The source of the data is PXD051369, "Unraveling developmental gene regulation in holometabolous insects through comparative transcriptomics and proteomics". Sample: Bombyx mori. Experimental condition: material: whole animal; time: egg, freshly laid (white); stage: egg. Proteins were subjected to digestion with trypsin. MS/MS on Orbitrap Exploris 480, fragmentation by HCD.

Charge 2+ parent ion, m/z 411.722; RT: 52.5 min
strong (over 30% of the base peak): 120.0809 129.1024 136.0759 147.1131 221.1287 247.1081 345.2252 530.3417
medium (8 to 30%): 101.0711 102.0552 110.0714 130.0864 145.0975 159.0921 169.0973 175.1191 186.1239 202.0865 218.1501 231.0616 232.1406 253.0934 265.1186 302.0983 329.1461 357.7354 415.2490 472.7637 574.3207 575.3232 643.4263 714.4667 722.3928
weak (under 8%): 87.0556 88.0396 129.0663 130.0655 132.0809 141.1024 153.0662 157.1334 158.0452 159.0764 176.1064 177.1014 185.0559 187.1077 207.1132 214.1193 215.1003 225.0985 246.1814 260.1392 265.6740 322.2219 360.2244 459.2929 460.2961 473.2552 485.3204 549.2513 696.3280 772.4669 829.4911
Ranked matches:
1) TFDVNVK (prob. 99%)
Modified residues: none
Explained intensity: 25%
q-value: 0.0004
Residues whose order the peaks leave open: T1-F2
Interpreted peaks:
imm. N: 87.0556
imm. D: 88.0396
imm. F: 120.0809
y1-H2O: 129.1024
y1-NH3: 130.0864
y1: 147.1131
a2: 221.1287
y2: 246.1814
y3: 360.2244
y4: 459.2929
y5: 574.3207